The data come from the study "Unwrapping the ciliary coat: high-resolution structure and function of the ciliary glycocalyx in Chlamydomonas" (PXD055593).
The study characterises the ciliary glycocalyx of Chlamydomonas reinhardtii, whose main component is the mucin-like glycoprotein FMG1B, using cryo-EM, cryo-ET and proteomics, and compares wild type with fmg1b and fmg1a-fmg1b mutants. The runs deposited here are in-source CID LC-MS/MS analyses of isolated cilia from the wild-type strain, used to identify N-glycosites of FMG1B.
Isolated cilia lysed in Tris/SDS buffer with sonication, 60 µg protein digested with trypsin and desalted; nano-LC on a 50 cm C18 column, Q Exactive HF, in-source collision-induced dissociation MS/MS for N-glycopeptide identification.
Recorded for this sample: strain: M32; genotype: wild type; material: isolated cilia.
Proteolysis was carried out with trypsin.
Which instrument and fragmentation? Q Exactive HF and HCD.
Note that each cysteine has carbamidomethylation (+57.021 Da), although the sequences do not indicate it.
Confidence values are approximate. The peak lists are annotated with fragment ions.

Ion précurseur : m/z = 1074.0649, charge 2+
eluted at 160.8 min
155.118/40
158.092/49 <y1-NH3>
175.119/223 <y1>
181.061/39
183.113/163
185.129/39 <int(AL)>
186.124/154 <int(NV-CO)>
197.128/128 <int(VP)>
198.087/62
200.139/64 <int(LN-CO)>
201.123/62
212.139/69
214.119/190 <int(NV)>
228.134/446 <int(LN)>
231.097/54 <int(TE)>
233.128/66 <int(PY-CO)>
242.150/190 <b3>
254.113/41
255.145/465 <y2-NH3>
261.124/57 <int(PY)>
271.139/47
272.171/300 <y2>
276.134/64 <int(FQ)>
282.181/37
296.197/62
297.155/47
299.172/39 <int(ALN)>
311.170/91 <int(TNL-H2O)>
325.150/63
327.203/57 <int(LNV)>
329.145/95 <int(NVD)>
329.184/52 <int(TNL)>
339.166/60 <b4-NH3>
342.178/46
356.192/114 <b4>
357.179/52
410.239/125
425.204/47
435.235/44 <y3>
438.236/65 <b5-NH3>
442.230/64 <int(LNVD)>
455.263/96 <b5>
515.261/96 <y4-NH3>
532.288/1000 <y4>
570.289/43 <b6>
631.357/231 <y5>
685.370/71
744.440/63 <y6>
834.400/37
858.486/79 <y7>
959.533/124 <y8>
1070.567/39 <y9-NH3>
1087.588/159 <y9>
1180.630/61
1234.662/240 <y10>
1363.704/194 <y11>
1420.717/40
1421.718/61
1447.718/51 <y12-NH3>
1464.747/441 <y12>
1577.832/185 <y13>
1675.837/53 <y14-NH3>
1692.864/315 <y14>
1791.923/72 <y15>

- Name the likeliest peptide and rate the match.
  GALNVDITEFQTNLVPYPR
P(correct): 0.99
Lower-ranked matches: none

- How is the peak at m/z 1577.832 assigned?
  m/z 1577.832 is due to y13, that is, the last 13 residues (ITEFQTNLVPYPR), charge 1+.

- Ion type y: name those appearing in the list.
  y1, y2, y3, y4, y5, y6, y7, y8, y9, y10, y11, y12, y13, y14 and y15.